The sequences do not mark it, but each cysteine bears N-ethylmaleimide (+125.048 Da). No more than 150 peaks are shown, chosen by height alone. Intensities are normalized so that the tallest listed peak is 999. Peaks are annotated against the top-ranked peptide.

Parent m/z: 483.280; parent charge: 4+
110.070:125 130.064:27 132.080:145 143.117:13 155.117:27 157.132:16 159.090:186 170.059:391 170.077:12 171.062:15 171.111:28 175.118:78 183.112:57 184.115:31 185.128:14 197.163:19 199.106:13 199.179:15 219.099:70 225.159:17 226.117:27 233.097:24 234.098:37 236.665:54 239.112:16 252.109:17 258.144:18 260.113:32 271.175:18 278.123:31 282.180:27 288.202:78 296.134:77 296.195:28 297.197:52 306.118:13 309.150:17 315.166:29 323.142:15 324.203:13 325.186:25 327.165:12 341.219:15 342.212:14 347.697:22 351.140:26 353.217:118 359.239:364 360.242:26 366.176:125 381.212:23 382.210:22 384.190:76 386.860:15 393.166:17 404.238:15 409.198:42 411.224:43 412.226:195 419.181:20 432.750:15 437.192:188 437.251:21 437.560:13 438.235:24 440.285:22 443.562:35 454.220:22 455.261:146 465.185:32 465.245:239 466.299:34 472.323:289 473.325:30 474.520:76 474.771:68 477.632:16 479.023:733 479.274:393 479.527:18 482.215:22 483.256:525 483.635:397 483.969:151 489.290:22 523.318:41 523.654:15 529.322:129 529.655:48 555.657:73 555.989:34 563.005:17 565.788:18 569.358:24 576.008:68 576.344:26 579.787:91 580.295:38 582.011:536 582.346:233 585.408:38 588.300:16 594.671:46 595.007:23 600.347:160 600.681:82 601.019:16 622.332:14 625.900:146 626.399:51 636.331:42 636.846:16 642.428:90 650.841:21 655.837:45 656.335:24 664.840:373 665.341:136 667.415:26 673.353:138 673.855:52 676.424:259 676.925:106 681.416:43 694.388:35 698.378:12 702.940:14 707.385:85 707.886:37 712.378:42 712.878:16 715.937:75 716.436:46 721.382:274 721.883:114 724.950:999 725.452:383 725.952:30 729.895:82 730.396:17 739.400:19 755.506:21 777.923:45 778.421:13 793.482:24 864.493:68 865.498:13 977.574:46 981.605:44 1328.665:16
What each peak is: [(175.12, "y1"), (288.20, "y2"), (359.24, "y3"), (472.32, "y4"), (236.67, "y4^2"), (585.41, "y5"), (642.43, "y6"), (755.51, "y7"), (981.61, "y9"), (569.36, "y10^2"), (625.90, "y11^2"), (676.42, "y12^2"), (724.95, "y13^2"), (793.48, "y14^2"), (529.32, "y14^3"), (563.01, "y15^3"), (582.01, "y16^3"), (588.30, "b10^2"), (673.35, "b12^2"), (729.90, "b13^2"), (271.18, "y2-NH3"), (342.21, "y3-NH3"), (667.42, "y12-H2O^2"), (715.94, "y13-H2O^2"), (579.79, "b10-NH3^2"), (636.33, "b11-NH3^2"), (1328.67, "b12-NH3"), (664.84, "b12-NH3^2"), (721.38, "b13-NH3^2"), (777.92, "b14-NH3^2"), (479.02, "p-NH3^4"), (143.12, "internal IG-CO"), (157.13, "internal LA-CO"), (171.11, "internal IG"), (185.13, "internal LA"), (199.11, "internal PT"), (239.11, "internal TH"), (278.12, "internal GTH-H2O"), (296.13, "internal GTH"), (694.39, "internal PTLRPE"), (110.07, "imm H"), (159.09, "imm W"), (360.24, "y3 M+1"), (473.33, "y4 M+1"), (479.27, "p-NH3^4 M+1"), (479.53, "p-NH3^4 M+2"), (529.66, "y14^3 M+1"), (582.35, "y16^3 M+1"), (626.40, "y11^2 M+1"), (665.34, "b12-NH3^2 M+1"), (673.86, "b12^2 M+1"), (676.93, "y12^2 M+1"), (716.44, "y13-H2O^2 M+1"), (721.88, "b13-NH3^2 M+1"), (725.45, "y13^2 M+1"), (725.95, "y13^2 M+2"), (730.40, "b13^2 M+1"), (778.42, "b14-NH3^2 M+1")]
Ranked matches:
1. WGTHPTLRPEIGLLALR [almost certain]
Mods: none
Formula: C89H144N26O22
Calculated monoisotopic mass: 1929.0949 Da
Bonds covered: 15 of 16
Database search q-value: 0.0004
Precursor neutral mass: 1929.091 Da
Order taken from the database: P9-E10

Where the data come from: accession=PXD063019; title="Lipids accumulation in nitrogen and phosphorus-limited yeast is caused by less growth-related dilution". Organisms in this study: Yarrowia lipolytica and Rhodotorula toruloides. Sample conditions: strain: IFO0880; material: cells; method: label-free data-dependent acquisition, Orbitrap Fusion Lumos. The peptides come from proteins digested with trypsin. Peptides were fragmented with HCD.